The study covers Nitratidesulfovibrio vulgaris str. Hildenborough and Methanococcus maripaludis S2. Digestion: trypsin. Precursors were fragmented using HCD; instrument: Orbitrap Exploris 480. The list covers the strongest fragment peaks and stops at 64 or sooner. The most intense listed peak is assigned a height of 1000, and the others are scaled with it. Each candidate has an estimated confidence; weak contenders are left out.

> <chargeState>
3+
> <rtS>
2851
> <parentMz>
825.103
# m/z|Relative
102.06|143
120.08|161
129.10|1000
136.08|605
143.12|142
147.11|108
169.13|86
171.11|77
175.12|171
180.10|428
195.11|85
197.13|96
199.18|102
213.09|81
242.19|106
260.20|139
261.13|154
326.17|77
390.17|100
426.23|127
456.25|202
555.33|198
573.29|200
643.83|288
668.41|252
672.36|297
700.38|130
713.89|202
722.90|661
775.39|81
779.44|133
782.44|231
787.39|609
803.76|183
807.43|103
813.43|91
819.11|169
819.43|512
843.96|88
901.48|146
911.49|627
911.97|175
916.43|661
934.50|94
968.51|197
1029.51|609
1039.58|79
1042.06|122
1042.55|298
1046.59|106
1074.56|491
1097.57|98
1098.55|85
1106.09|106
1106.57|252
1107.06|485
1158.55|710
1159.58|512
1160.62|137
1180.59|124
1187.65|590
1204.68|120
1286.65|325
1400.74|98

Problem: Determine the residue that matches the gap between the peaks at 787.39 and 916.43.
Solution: With a residue mass of 129.04, glutamate (E) matches the gap of 129.04.

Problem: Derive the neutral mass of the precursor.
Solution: It comes to 2472.287 Da, via (m/z − 1.00728) × 3.

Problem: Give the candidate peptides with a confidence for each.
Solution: RGELVLNEYLKEIEDVFNHR (99%)

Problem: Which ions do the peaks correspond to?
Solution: 175.12 is y1 +R | 426.23 is y3 +NH | 573.29 is y4 +F | 672.36 is y5 +V | 787.39 is y6 +D | 916.43 is y7 +E | 1029.51 is y8 +I | 1158.55 is y9 +E | 1286.65 is y10 +K | 643.83 is y10++ | 700.38 is y11++ +L | 456.25 is b4 | 555.33 is b5 +V | 668.41 is b6 +L | 911.49 is b8 +NE | 1074.56 is b9 +Y | 1187.65 is b10 +L | 722.90 is b12++ +KE | 779.44 is b13++ +I | 843.96 is b14++ +E | 901.48 is b15++ +D | 713.89 is b12-H2O++ | 819.11 is precursor-H2O+++ | 819.43 is precursor-NH3+++ | 242.19 is internal LK | 102.06 is Imm-E | 120.08 is Imm-F | 136.08 is Imm-Y

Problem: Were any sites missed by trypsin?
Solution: Missed after R1 and K11; count 2.

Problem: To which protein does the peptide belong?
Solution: O-phosphoseryl-tRNA(Sec) selenium transferase (spcS, Q6LZM9, Methanococcus maripaludis), residues 17 to 36.

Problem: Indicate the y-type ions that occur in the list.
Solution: y1, y3, y4, y5, y6, y7, y8, y9, y10 and y11.

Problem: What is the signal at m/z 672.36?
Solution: m/z 672.36 corresponds to y5, i.e. the last 5 residues (VFNHR), charge 1+.